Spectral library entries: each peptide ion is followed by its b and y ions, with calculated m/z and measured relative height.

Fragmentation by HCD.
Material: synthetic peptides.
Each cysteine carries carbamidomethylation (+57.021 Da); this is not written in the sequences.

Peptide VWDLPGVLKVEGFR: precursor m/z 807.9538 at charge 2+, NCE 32
175.119: 20 <y1+> | 286.155: 150 <b2+> | 379.209: 60 <y3+> | 401.182: 720 <b3+> | 502.798: 20 <y9++> |
508.251: 40 <y4+> | 514.266: 40 <b4+> | 551.324: 400 <y10++> | 607.320: 60 <y5+> | 607.866: 180 <y11++> |
665.380: 50 <y12++> | 735.415: 80 <y6+> | 758.420: 70 <y13++> | 767.409: 10 <b7+> | 848.499: 130 <y7+> |
947.567: 30 <y8+> | 1004.589: 100 <y9+> | 1101.641: 1000 <y10+> | 1214.726: 60 <y11+> | 1236.699: 10 <b11+> |
1329.753: 140 <y12+>

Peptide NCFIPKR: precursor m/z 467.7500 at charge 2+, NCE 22
175.119: 80 <y1+> | 275.081: 570 <b2+> | 303.214: 10 <y2+> | 400.267: 680 <y3+> | 410.729: 400 <y6++> |
422.149: 400 <b3+> | 513.351: 320 <y4+> | 535.233: 140 <b4+> | 660.419: 1000 <y5+> | 820.450: 30 <y6+>

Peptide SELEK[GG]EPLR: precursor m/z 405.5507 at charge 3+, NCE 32
175.119: 300 <y1+> | 193.132: 110 <y3++> | 217.082: 400 <b2+> | 288.203: 120 <y2+> | 330.166: 60 <b3+> |
378.722: 40 <y5++> | 385.256: 1000 <y3+> | 459.209: 30 <b4+> | 499.785: 30 <y7++> | 514.298: 310 <y4+> |
701.346: 10 <b5+> | 756.436: 180 <y5+> | 885.479: 120 <y6+>

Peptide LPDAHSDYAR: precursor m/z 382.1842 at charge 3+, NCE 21
374.672: 30 <y6++> | 409.219: 30 <y3+> | 410.191: 80 <y7++> | 467.704: 130 <y8++> | 516.231: 1000 <y9++> |
524.246: 20 <y4+> | 611.278: 60 <y5+> | 748.337: 20 <y6+> | 819.374: 20 <y7+> | 934.401: 10 <y8+>

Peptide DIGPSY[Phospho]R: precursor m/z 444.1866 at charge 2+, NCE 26
175.119: 20 <y1+> | 229.118: 160 <b2+> | 286.140: 30 <b3+> | 301.620: 180 <y4++> | 330.131: 240 <y5++> |
386.673: 10 <y6++> | 418.149: 20 <y2+> | 505.181: 100 <y3+> | 602.233: 200 <y4+> | 659.255: 1000 <y5+>

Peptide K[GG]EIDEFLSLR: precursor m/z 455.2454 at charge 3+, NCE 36
175.119: 330 <y1+> | 244.663: 20 <y4++> | 288.203: 80 <y2+> | 372.188: 140 <b2+> | 375.235: 1000 <y3+> |
485.272: 90 <b3+> | 488.319: 690 <y4+> | 600.299: 80 <b4+> | 635.388: 180 <y5+> | 729.341: 180 <b5+> |
764.430: 50 <y6+> | 876.410: 70 <b6+> | 879.457: 70 <y7+>